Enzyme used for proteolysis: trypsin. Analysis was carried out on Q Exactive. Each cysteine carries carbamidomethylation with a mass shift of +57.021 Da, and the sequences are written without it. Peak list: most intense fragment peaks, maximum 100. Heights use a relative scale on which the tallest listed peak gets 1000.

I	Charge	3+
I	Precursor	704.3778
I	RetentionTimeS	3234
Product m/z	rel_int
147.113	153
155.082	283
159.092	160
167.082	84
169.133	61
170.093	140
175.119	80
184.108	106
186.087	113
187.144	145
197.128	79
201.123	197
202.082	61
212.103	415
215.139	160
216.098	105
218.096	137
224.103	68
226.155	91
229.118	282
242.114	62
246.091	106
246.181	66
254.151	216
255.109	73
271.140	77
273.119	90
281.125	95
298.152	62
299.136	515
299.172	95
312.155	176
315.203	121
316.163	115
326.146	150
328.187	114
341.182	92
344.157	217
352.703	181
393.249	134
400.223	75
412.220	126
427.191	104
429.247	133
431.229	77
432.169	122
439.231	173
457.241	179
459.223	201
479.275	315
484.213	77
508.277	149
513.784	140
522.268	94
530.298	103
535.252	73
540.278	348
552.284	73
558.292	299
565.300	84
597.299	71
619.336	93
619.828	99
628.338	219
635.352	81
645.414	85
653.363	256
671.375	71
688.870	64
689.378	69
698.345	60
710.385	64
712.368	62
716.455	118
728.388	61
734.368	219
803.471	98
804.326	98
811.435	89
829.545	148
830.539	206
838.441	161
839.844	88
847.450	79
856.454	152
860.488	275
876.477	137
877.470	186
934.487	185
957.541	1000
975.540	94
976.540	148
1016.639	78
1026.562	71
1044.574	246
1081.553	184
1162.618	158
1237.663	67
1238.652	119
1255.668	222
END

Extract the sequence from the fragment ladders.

The uncharged mass of the precursor at m/z 704.3778 (3+) is 2110.112 Da.

y ions: C-terminus first, starting mass water plus a proton (19.018):
y1 147.113: +128.095 = K
y2 246.181: +99.068 = V
y3 393.249: +147.068 = F
y4 508.277: +115.028 = D
y ion 803.471: +295.194 = an unresolved gap
y ion 860.488: +57.017 = G
y ion 957.541: +97.053 = P
y ion 1044.574: +87.033 = S
y ion 1255.668: +211.094 = a gap that fits N + P (order open)
Delta mass, final y ion to intact peptide (MH+): 855.45 = an unresolved gap

b ladder (N-terminus first), start = proton (1.007):
b ion 216.098: +215.091 = a gap that fits N + T, or Q + S (order open)
b ion 273.119: +57.021 = G
b ion 344.157: +71.038 = A
b ion 457.241: +113.084 = L/I
b ion 558.292: +101.051 = T
b ion 671.375: +113.083 = L/I
b ion 728.388: +57.013 = G
b ion 856.454: +128.066 = Q

So far the sequence reads (215.091 Da)GALTLGQ(211.094 Da)SPG(295.194 Da)DFVK, with masses in place of the unread parts. Read L as L or I.

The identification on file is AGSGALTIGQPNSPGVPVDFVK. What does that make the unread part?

Gap 215.091 -> AGS (215.091)
Gap 211.094 -> PN (211.096)
Gap 295.194 -> VPV (295.190)
The peptide's calculated mass is 2110.106 Da.

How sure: 99%
Identified fragments: [(147.11, "y1"), (155.08, "internal-PG"), (184.11, "internal-PN-CO"), (186.09, "internal-GQ"), (187.14, "internal-LT-CO"), (197.13, "y3^2"), (202.08, "internal-NS"), (212.10, "internal-PN"), (215.14, "internal-LT"), (216.10, "b3"), (224.10, "internal-SPG-H2O"), (242.11, "internal-SPG"), (246.18, "y2"), (254.15, "internal-PGV"), (255.11, "b4-H2O"), (273.12, "b4"), (281.13, "internal-PNS-H2O"), (299.14, "internal-PNS"), (299.17, "internal-IGQ"), (312.16, "internal-PVD"), (316.16, "a5"), (326.15, "b5-H2O"), (341.18, "internal-SPGV"), (344.16, "b5"), (352.70, "y6^2"), (393.25, "y3"), (400.22, "internal-TIGQ"), (427.19, "internal-QPNS"), (429.25, "a6"), (439.23, "b6-H2O"), (457.24, "b6"), (459.22, "internal-PVDF"), (479.28, "y9^2"), (508.28, "y4"), (513.78, "y10-H2O^2"), (530.30, "a7"), (540.28, "b7-H2O"), (552.28, "internal-PNSPGV"), (558.29, "b7"), (565.30, "internal-PGVPVD"), (619.34, "y12-H2O^2"), (619.83, "y12-NH3^2"), (628.34, "y12^2"), (653.36, "b8-H2O"), (671.38, "b8"), (710.39, "b9-H2O"), (712.37, "y14-NH3^2"), (728.39, "b9"), (803.47, "y7"), (838.44, "b10-H2O"), (856.45, "b10"), (860.49, "y8"), (957.54, "y9"), (1026.56, "y10-H2O"), (1044.57, "y10"), (1237.66, "y12-H2O"), (1238.65, "y12-NH3"), (1255.67, "y12")]